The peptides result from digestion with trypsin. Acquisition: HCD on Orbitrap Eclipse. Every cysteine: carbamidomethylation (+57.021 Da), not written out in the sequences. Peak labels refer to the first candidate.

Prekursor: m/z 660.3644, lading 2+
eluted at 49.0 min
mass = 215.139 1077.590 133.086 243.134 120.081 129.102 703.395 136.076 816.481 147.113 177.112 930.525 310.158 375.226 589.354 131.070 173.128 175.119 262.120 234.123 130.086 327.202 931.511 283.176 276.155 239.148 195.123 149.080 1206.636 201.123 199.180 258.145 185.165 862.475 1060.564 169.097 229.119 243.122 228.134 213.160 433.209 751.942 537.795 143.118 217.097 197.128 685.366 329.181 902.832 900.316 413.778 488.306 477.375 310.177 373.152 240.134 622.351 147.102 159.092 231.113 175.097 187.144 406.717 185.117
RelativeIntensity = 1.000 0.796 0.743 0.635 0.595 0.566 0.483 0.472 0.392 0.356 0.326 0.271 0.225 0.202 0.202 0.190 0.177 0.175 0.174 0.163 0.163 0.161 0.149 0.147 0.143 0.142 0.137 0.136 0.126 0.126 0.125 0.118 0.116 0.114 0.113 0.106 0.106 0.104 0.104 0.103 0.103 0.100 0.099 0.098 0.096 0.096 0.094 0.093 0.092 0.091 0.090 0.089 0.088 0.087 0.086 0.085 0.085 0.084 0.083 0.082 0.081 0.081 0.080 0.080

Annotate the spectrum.
147.11 (y1+ +K), 276.16 (y2+ +E), 375.23 (y3+ +V), 488.31 (y4+ +L), 589.35 (y5+ +T), 703.40 (y6+ +N), 816.48 (y7+ +L), 930.53 (y8+ +N), 1077.59 (y9+ +F), 1206.64 (y10+ +E), 243.13 (b2+ +IE), 129.10 (y1-H2O+), 130.09 (y1-NH3+), 258.15 (y2-H2O+), 1060.56 (y9-NH3+), 215.14 (a2+), 185.17 (internal-LV-CO), 201.12 (internal-VE-CO), 213.16 (internal-LV), 228.13 (internal-NL), 229.12 (internal-VE), 234.12 (internal-FN-CO), 262.12 (internal-FN), 329.18 (internal-LNT), 120.08 (imm F)

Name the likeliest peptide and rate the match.
#1 IEFNLNTLVEK: very high

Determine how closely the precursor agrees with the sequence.
A theoretical m/z of 660.3639 puts the error at +0.7 ppm.

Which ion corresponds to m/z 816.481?
Peak at m/z 816.481, assigned y7+: the last 7 residues (LNTLVEK), charge 1+.

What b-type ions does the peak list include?
b2.